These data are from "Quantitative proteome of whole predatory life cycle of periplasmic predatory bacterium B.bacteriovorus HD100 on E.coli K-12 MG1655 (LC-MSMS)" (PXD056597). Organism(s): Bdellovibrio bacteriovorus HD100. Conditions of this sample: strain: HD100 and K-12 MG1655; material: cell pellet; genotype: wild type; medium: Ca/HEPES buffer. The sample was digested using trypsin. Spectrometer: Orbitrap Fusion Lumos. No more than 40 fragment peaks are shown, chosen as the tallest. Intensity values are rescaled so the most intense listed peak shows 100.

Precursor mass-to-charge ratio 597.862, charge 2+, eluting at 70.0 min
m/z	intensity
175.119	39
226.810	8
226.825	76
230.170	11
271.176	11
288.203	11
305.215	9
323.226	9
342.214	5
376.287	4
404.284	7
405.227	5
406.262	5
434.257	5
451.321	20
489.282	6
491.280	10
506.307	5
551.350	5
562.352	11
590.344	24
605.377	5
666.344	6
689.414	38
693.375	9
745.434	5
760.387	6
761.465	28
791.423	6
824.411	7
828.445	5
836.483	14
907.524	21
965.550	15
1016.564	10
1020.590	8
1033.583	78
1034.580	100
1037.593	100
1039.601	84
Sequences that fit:
- (+304.21)-EGVVFALR - secure
Mods: a TMTpro tag on the N-terminus
Chemical formula: C49[13C]7H92N12[15N]2O14
Share of listed intensity explained: 31%
Cleavages seen: 7 of 7
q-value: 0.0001
From protein: Poly A polymerase (Bd1820, Q6MM27)
Residues: 310-317
Order taken from the database: none
Ion assignments: 175.119 (y1), 271.176 (y2-NH3), 288.203 (y2), 305.215 (tag ion), 342.214 (y3-NH3), 406.262 (a1), 434.257 (b1), 489.282 (y4-NH3), 491.280 (b2), 506.307 (y4), 562.352 (a3), 590.344 (b3), 605.377 (y5), 689.414 (b4), 761.465 (y7), 836.483 (b5), 907.524 (b6), 1020.590 (b7)